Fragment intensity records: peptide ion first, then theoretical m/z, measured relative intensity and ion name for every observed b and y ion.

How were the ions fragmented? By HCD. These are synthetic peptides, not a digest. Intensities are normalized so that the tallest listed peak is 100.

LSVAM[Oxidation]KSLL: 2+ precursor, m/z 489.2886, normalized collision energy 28
[
132.102/33 y1+
201.123/62 b2+
245.186/10 y2+
300.192/6 b3+
323.683/2 b6++
332.218/1 y3+
339.696/8 y6++
367.199/8 b7++
371.229/5 b4+
389.231/31 y7++
423.741/4 b8++
432.747/7 y8++
460.313/22 y4+
518.264/4 b5+
607.348/35 y5+
646.359/22 b6+
678.385/100 y6+
733.391/35 b7+
777.454/57 y7+
846.475/23 b8+
864.486/58 y8+
]

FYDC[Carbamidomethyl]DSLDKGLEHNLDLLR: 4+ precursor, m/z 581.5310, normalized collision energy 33
[
175.119/19 y1+
288.203/5 y2+
311.139/12 b2+
401.287/28 y3+
426.166/5 b3+
440.754/27 y7++
474.928/2 y12+++
505.275/3 y8++
516.314/25 y4+
541.634/11 y14+++
561.817/4 y9++
565.575/2 b14+++
579.976/7 y15+++
590.328/22 y10++
629.398/22 y5+
633.319/42 y16+++
654.375/30 y11++
671.662/100 y17+++
711.889/25 y12++
726.016/42 y18+++
743.441/38 y6+
768.431/15 y13++
811.947/27 y14++
869.460/42 y15++
880.500/14 y7+
949.475/16 y16++
1006.989/9 y17++
1009.543/7 y8+
1018.457/2 b17++
1122.627/2 y9+
1179.648/7 y10+
1307.743/2 y11+
]

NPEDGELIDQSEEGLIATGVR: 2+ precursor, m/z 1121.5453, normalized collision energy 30
[
175.119/24 y1+
212.103/26 b2+
331.209/15 y3+
341.146/21 b3+
432.257/24 y4+
456.173/22 b4+
503.294/56 y5+
513.194/9 b5+
616.378/31 y6+
642.237/46 b6+
729.462/4 y7+
755.321/38 b7+
786.483/33 y8+
868.405/12 b8+
915.526/23 y9+
983.432/4 b9+
1044.568/19 y10+
1064.524/13 y20++
1111.490/2 b10+
1131.600/57 y11+
1259.659/38 y12+
1374.686/100 y13+
1487.770/46 y14+
1600.854/22 y15+
1729.897/3 y16+
1786.918/4 y17+
1901.945/3 y18+
]

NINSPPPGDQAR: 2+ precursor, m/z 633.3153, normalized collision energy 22
[
175.119/1 y1+
228.134/40 b2+
246.156/1 y2+
342.177/12 b3+
370.688/1 y7++
374.215/2 y3+
419.214/49 y8++
429.209/49 b4+
462.730/3 y9++
489.242/1 y4+
519.752/20 y10++
526.262/4 b5+
546.263/1 y5+
576.294/3 y11++
623.315/2 b6+
643.316/5 y6+
740.369/22 y7+
837.421/100 y8+
892.416/1 b9+
924.453/27 y9+
1020.474/2 b10+
1038.496/42 y10+
1091.512/1 b11+
]

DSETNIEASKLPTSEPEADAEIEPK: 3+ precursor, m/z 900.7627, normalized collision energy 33
[
147.113/10 y1+
203.066/17 b2+
244.166/100 y2+
332.109/23 b3+
373.208/13 y3+
401.203/4 y7++
433.157/18 b4+
486.292/15 y4+
547.199/17 b5+
549.769/50 y10++
615.335/6 y5+
660.284/26 b6+
686.372/27 y6+
737.357/1 b14++
756.857/12 y14++
789.326/4 b7+
801.399/15 y7+
813.399/3 y15++
860.363/6 b8+
872.436/28 y8+
877.446/4 y16++
920.962/4 y17++
947.395/4 b9+
956.481/4 y18++
1001.479/15 y9+
1021.002/7 y19++
1075.490/2 b10+
1077.544/3 y20++
1098.531/83 y10+
1134.566/3 y21++
1188.574/15 b11+
1227.574/6 y11+
1314.606/10 y12+
1415.654/6 y13+
1512.706/55 y14+
1602.749/2 b15+
1625.791/6 y15+
]

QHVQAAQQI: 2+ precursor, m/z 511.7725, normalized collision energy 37
[
132.102/38 y1+
247.130/9 b4++
260.160/16 y2+
266.125/52 b2+
282.648/14 b5++
318.167/13 b6++
365.193/79 b3+
493.252/37 b4+
564.289/100 b5+
635.326/85 b6+
763.385/19 b7+
]

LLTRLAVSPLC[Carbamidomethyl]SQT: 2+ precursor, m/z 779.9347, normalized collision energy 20
[
120.066/1 y1+
227.175/3 b2+
248.124/8 y2+
328.223/1 b3+
335.156/13 y3+
427.777/1 b8++
476.303/1 b9++
484.324/3 b4+
495.187/14 y4+
532.845/2 b10++
597.408/6 b5+
608.271/2 y5+
612.860/8 b11++
656.376/5 b12++
666.851/4 y12++
668.445/13 b6+
705.324/51 y6+
720.406/13 b13++
723.393/1 y13++
767.514/100 b7+
792.356/65 y7+
854.546/60 b8+
891.424/5 y8+
951.599/1 b9+
962.461/2 y9+
1064.683/20 b10+
1075.545/1 y10+
1224.713/15 b11+
1231.646/1 y11+
1311.745/8 b12+
1332.694/2 y12+
]

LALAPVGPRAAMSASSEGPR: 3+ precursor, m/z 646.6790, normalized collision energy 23
[
185.128/16 b2+
298.213/17 b3+
329.193/1 y3+
369.250/14 b4+
461.208/1 y9++
466.302/1 b5+
545.268/1 y5+
632.300/3 y6+
658.822/2 y13++
687.333/4 y14++
703.337/1 y7+
736.867/3 y15++
785.394/100 y16++
790.369/2 y8+
820.912/31 y17++
877.454/41 y18++
912.973/11 y19++
921.409/1 y9+
]

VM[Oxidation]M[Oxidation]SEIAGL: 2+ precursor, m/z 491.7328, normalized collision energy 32
[
132.102/100 y1+
189.123/84 y2+
247.111/19 b2+
260.160/14 y3+
394.146/16 b3+
481.179/7 b4+
610.221/41 b5+
723.305/11 b6+
]